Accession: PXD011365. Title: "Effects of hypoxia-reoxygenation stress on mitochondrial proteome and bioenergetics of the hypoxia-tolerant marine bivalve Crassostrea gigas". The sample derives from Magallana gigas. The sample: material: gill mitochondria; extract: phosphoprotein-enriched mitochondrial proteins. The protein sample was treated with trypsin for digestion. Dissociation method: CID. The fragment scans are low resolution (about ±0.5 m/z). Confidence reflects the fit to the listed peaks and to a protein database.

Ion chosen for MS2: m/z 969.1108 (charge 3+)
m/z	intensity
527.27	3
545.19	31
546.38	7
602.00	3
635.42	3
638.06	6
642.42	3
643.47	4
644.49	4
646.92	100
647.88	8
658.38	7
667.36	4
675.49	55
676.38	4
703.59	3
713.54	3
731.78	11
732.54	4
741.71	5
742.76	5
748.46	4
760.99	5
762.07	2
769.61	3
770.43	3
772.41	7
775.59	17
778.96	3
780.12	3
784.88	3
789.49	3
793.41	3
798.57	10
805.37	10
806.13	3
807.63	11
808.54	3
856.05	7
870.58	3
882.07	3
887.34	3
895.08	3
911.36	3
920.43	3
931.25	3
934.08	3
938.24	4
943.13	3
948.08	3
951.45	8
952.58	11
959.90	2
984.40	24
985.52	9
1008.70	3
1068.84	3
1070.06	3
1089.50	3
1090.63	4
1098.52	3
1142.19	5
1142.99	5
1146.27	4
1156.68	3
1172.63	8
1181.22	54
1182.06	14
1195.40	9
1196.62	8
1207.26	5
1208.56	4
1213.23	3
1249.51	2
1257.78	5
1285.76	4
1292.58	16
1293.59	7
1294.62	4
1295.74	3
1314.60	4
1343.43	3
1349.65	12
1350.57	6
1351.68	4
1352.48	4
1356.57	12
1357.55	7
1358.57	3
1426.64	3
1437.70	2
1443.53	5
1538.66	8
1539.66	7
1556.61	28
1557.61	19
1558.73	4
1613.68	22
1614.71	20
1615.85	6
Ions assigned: 545.19 y(5) | 658.38 y(6) +L | 772.41 y(7) +N | 887.34 y(8) +D | 984.40 y(9) +P | 1098.52 y(10) +N | 1195.40 y(11) +P | 1292.58 y(12) +P | 646.92 y(12) 2+ | 1349.65 y(13) +G | 675.49 y(13) 2+ | 731.78 y(14) 2+ +L | 775.59 y(15) 2+ +S | 805.37 y(22) 3+ | 1356.57 b(11) | 1443.53 b(12) +S | 1556.61 b(13) +L | 778.96 b(13) 2+ | 1613.68 b(14) +G | 807.63 b(14) 2+ | 1181.22 b(21) 2+ | 1538.66 b(13)-H2O | 798.57 b(14)-H2O 2+ | 952.58 b(17)-H2O 2+ or y(18)-NH3 2+ | 546.38 y(5) isotope | 985.52 y(9) isotope | 1293.59 y(12) isotope | 1350.57 y(13) isotope | 1357.55 b(11) isotope | 1539.66 b(13)-H2O isotope | 1557.61 b(13) isotope | 1614.71 b(14) isotope
First choice: DYLTEFSEHYASLGPPNPDNLPEDGK
ID confidence: very strong
PTMs: none; Calculated mass: 2904.3090 Da; Share of listed intensity explained: 67%; Bonds covered: 12 of 25; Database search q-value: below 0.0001; From protein: Transcriptional activator protein Pur-alpha (CGI_10018991, K1RWS2); Residues: 71-96; Species: Magallana gigas; Measured neutral mass: 2904.311 Da